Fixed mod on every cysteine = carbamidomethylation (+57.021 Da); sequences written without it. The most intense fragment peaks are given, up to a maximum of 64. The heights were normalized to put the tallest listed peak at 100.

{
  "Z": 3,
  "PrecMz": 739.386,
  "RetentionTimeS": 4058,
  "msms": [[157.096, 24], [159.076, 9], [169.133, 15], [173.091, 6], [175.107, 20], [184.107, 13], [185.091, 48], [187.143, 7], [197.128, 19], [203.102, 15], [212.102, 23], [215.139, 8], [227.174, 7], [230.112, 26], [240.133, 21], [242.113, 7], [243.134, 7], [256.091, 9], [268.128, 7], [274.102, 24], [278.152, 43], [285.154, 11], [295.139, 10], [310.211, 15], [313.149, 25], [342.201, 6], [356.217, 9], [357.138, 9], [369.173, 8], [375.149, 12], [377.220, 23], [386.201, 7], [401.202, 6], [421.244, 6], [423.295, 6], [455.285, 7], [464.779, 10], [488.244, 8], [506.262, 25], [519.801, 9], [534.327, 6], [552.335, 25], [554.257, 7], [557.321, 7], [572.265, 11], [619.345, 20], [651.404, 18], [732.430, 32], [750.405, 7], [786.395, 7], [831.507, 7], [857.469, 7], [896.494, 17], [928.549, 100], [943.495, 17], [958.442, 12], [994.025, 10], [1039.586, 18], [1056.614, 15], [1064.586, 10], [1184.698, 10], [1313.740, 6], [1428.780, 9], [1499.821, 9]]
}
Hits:
1. GATTGDTLADEKQPVLLEVMK, confident, 99%
Modified residues: none
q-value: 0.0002
Protein: Elongation factor G (fusA, A0A0K2G9I2)
Peak labels: 159.076: internal TG; 169.133: internal PV-28; 173.091: internal AT; 175.107: internal TT-28; 185.091: internal TT-18; 187.143: internal TL-28; 197.128: internal PV; 203.102: internal TT; 212.102: b3-18; 215.139: internal TL; 227.174: internal LL; 230.112: b3; 243.134: internal LE; 256.091: internal TGD-18; 274.102: internal TGD; 278.152: y2; 310.211: internal PVL; 313.149: b4-18; 342.201: internal LEV; 356.217: internal LLE; 375.149: internal TTGD; 377.220: y3; 386.201: internal EKQ; 401.202: internal DTLA; 423.295: internal PVLL; 455.285: internal VLLE; 464.779: y8^2; 488.244: y4-18; 506.262: y4; 519.801: y9-18^2; 552.335: internal PVLLE; 572.265: b12-17^2; 619.345: y5; 651.404: internal PVLLEV; 732.430: y6; 750.405: y13^2; 831.507: y7; 857.469: y15^2; 928.549: y8; 943.495: y17^2; 994.025: y18^2; 1039.586: y9-17; 1056.614: y9; 1184.698: y10; 1313.740: y11; 1428.780: y12; 1499.821: y13

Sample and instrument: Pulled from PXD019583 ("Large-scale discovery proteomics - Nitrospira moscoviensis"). The biological source of the sample is Nitrospira moscoviensis. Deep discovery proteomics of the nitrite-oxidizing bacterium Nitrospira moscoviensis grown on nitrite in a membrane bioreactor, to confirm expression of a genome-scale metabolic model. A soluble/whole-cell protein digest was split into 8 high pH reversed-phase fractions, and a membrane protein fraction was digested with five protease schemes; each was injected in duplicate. Sample details: run type: fraction series; strain: M-1; genome: NZ_CP011801.1; material: cells; medium: NOB mineral salts medium with nitrite; setting: membrane bioreactor, steady state; extract: soluble protein fraction, high pH reversed-phase fractionated; fraction: high pH fraction 3. Proteolysis was carried out with trypsin. Acquired on Q Exactive.